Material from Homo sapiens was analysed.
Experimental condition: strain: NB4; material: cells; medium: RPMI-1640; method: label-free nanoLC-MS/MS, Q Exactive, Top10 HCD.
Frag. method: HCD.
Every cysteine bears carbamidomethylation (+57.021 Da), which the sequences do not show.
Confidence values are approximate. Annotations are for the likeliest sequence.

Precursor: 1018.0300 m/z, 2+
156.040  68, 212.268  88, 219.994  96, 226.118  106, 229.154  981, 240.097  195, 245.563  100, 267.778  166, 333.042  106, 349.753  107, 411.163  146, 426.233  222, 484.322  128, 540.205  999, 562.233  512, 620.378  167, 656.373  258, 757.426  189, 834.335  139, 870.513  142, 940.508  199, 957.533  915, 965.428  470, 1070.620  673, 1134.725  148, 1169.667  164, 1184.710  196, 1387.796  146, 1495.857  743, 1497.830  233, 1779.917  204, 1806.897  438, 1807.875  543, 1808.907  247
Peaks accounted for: y2+ +PL (229.154) | y4+ +RV (484.322) | y6+ +GD (656.373) | y7+ +T (757.426) | y8+ +L (870.513) | y9+ +S (957.533) | y10+ +L (1070.620) | y14+ (1495.857) | b2+ +[Gln->pyro-Glu]-QQ (240.097) | b4+ +GN (411.163) | b5+ +E (540.205) | b9+ (965.428) | b17+ (1806.897) | y9-NH3+ (940.508) | b8-H2O+ (834.335) | internal PSQI (426.233)
Hits:
  [Gln->pyro-Glu]-QQGNEPSQILSLTGDRVPL, probability 99%
Precursor error: +3.6 ppm
Bond coverage: 10 of 18
Organism: Homo sapiens